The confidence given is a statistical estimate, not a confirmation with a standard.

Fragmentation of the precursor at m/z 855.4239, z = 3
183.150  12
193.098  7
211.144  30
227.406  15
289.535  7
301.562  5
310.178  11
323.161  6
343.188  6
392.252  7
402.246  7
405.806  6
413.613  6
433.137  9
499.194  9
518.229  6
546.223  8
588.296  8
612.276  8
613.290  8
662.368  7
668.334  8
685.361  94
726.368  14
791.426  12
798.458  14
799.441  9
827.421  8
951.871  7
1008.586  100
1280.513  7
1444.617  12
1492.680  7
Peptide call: GYGIM[+15.9949]NHTFDQYLPLIPGEIGGR
Estimated probability: 0.60
Precursor neutral mass: 2563.250 Da
Peak labels: y4+ (402.246) | y7+ (685.361) | y7++ (343.188) | y8+ (798.458) | y10+ (1008.586) | b11+ (1280.513) | y7-NH3+ (668.334) | b13-CH4SO+ (1492.680) | a2+ (193.098) | int LP-CO (183.150) | int LP (211.144)

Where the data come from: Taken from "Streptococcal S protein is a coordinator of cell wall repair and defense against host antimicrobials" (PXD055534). This sample is of Streptococcus pneumoniae D39 origin. The study examines how the conserved streptococcal S protein (Ess) coordinates cell wall repair and modification in Streptococcus pneumoniae. Proteins interacting with the S protein were identified by GFP-Trap pull-down of a GFP-Ess fusion strain compared with a strain expressing GFP alone as a negative control, followed by LC-MS/MS. Conditions of this sample: strain: D39; material: cell lysate; medium: C+Y medium; time: exponential phase (OD600 0.2); extract: GFP-Trap pull-down. Enzymatic digestion was performed using trypsin. The measurements were made on Orbitrap Exploris 480.